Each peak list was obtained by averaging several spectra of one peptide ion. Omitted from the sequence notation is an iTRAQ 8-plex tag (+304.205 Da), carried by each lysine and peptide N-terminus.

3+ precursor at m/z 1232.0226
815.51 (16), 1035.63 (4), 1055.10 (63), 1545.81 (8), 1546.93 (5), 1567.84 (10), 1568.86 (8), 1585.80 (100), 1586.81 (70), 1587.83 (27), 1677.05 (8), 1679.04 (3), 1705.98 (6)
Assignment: VVMATDLLALTMLKPPGEFGADIVVGSGQR
Conf.: 60%
Matched peaks: y8 (815.51), y16 (1585.80), b13 (1677.05), b14++ (1055.10), y16-H2O (1567.84), b12-H2O (1545.81), b12-H2O iso1 (1546.93), y16-H2O iso1 (1568.86), y16 iso1 (1586.81)

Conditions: The biological source of the sample is Arabidopsis thaliana. Note that fragmentation was by CID. Fragments were measured at unit resolution, so match them within 0.5 m/z.